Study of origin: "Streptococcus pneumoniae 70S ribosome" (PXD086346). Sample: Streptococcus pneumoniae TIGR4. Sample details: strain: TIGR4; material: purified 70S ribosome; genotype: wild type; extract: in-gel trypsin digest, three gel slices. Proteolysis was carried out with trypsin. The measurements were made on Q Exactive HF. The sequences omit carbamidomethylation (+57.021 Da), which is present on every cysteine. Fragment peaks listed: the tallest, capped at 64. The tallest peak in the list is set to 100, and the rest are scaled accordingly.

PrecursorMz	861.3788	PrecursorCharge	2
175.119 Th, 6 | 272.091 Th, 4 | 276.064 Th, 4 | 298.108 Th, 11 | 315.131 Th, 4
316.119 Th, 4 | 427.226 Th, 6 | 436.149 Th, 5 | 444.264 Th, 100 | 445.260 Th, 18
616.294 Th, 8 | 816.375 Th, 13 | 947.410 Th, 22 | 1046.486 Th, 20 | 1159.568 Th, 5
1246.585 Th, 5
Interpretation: EADCSIVMAEGDPATR
How sure: very strong
PTMs: only the fixed ones | Molecular formula: C68H112N20O28S2 | Mass error: +2.0 ppm | Cleavages seen: 9 of 15 | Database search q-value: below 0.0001 | Source protein: Probable cation-transporting ATPase exp7 (exp7, P35597) | Position in protein: 542-557
Ions assigned:
- 175.119: y1
- 444.264: y4
- 616.294: y6
- 816.375: y8
- 947.410: y9
- 1046.486: y10
- 1159.568: y11
- 1246.585: y12
- 316.119: b3
- 427.226: y4-NH3
- 298.108: b3-H2O
- 276.064: int. DC